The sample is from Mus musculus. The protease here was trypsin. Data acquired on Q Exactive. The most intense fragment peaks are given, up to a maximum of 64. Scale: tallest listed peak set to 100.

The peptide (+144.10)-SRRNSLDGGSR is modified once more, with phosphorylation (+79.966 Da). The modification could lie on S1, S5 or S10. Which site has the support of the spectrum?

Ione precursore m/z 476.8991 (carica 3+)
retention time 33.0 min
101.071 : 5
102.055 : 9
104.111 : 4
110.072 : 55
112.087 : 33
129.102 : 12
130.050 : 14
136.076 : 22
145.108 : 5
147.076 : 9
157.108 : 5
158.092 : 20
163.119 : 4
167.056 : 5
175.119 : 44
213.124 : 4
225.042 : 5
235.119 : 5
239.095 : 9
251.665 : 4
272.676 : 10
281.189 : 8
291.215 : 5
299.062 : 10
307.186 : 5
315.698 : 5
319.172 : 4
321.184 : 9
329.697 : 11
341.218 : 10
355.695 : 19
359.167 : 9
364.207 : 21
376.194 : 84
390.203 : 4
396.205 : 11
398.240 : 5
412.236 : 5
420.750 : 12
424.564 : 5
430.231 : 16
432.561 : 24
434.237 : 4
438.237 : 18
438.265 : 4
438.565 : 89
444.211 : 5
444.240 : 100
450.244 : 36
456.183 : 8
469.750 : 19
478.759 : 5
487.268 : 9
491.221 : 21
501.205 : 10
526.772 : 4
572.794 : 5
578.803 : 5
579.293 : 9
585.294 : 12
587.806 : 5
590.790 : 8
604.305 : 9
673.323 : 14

S5 is the site: (+144.10)-SRRNS(+79.97)LDGGSR. Checked against b(3)++ at 272.676 and b(4)++ at 329.697: S5 fits, no fit for S1. Checked against y(4) at 376.194, y(5) at 491.221 and y(6) at 604.305: S5 fits, no fit for S10.

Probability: 0.95
Peaks accounted for: 112.087 -> imm R-NH3, 145.108 -> intact tag, 157.108 -> y(1)-H2O, 158.092 -> y(1)-NH3, 175.119 -> y(1), 272.676 -> b(3)++, 319.172 -> y(3), 321.184 -> b(4)-NH3++, 329.697 -> b(4)++, 359.167 -> y(4)-NH3, 364.207 -> b(5)-H3PO4++, 376.194 -> y(4), 420.750 -> b(6)-H3PO4++, 444.240 -> precursor-H3PO4+++, 491.221 -> y(5), 578.803 -> b(10)-H3PO4++, 604.305 -> y(6), 673.323 -> y(7)-H3PO4